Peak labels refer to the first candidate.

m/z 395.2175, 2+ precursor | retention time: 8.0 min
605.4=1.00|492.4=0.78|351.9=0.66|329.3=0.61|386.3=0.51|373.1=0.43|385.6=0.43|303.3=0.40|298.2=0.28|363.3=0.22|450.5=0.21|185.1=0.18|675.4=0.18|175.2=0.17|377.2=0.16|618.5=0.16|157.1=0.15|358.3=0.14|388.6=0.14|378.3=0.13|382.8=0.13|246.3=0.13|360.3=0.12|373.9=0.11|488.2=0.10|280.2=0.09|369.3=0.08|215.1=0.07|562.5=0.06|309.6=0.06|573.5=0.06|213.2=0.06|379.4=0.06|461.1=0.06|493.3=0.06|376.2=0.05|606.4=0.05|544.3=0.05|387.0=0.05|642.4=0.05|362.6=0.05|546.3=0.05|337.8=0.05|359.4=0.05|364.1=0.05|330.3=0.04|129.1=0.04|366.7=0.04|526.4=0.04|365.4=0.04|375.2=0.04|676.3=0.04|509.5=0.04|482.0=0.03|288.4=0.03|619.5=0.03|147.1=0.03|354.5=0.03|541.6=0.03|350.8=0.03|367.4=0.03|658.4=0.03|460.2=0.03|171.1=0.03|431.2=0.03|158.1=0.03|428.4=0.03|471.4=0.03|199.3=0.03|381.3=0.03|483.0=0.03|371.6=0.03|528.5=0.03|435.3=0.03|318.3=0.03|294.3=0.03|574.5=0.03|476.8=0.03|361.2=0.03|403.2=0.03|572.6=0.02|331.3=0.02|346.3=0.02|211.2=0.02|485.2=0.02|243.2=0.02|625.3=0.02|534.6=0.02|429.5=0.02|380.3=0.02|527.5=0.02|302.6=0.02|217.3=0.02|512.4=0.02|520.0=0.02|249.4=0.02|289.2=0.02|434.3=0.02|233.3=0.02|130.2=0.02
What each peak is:
175.2: y1
246.3: y2
492.4: y4
605.4: y5
303.3: y5++
351.9: y6++
185.1: b2
298.2: b3
544.3: b5
280.2: b3-H2O
526.4: b5-H2O
157.1: a2 or y1-H2O
386.3: p-H2O++
493.3: y4 13C
606.4: y5 13C
Interpretation: SPLVM(ox)AR, good, 95%
Modified residues: oxidation on M5
Theoretical neutral mass: 788.4215 Da
Mass error: -1.3 ppm
Matched intensity: 44%
Neutral mass: 788.420 Da
Residues whose order the peaks leave open: V4-M5

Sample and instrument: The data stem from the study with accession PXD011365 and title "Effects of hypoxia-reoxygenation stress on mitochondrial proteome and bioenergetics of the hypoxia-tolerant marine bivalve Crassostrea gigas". Biological source: Magallana gigas. The proteins underwent trypsin digestion. Method used for fragmentation: CID. Fragment m/z values are accurate only to about 0.5.